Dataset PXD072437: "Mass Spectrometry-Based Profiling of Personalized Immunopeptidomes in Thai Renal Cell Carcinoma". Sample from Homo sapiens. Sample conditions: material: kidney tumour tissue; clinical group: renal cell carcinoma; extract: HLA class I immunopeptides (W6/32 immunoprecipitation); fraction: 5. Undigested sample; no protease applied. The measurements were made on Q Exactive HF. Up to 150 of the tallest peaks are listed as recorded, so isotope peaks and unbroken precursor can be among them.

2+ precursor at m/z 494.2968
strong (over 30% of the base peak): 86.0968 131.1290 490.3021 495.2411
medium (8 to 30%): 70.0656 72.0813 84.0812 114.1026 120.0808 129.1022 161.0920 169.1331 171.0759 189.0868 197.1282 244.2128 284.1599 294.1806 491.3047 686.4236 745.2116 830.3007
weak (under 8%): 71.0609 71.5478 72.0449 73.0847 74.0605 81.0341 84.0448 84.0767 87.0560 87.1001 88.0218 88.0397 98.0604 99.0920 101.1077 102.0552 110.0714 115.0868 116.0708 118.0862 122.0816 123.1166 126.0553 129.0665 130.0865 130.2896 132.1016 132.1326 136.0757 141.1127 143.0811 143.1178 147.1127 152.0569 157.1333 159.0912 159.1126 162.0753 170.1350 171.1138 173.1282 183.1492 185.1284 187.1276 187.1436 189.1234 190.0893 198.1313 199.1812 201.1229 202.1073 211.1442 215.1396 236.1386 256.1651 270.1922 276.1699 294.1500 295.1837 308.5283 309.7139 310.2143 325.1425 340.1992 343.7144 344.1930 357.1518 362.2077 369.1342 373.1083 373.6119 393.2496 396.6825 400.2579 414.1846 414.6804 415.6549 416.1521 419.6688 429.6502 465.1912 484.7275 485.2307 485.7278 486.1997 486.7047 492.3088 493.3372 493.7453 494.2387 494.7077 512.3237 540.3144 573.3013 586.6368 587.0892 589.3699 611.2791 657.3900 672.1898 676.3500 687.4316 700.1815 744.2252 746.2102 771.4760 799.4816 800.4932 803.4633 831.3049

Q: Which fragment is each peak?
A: 147.1127 y1, 294.1806 y2, 393.2496 y3, 490.3021 y4, 589.3699 y5, 686.4236 y6, 343.7144 y6^2, 400.2579 y7^2, 189.0868 b2, 129.1022 y1-H2O, 130.0865 y1-NH3, 276.1699 y2-H2O, 171.0759 b2-H2O, 284.1599 b3-H2O, 161.0920 a2, 169.1331 internal-PV-CO, 183.1492 internal-LP-CO, 187.1436 internal-TL-CO, 197.1282 internal-PV, 211.1442 internal-LP, 215.1396 internal-TL, 310.2143 internal-LPV, 540.3144 internal-PVPVF, 70.0656 imm P, 72.0813 imm V, 74.0605 imm T, 84.0812 imm K-NH3, 86.0968 imm L/I, 101.1077 imm K, 120.0808 imm F, 73.0847 imm V isotope, 87.1001 imm L/I isotope, 170.1350 internal-PV-CO isotope, 190.0893 b2 isotope, 198.1313 internal-PV isotope, 295.1837 y2 isotope, 491.3047 y4 isotope, 492.3088 y4 2nd isotope, 687.4316 y6 isotope

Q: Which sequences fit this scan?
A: STLPVPVFK (confidence 0.99)

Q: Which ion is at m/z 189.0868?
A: What appears at m/z 189.0868 is b2, namely the first 2 residues (ST), charge 1+.

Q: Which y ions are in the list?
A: y1, y2, y3, y4, y5, y6 and y7.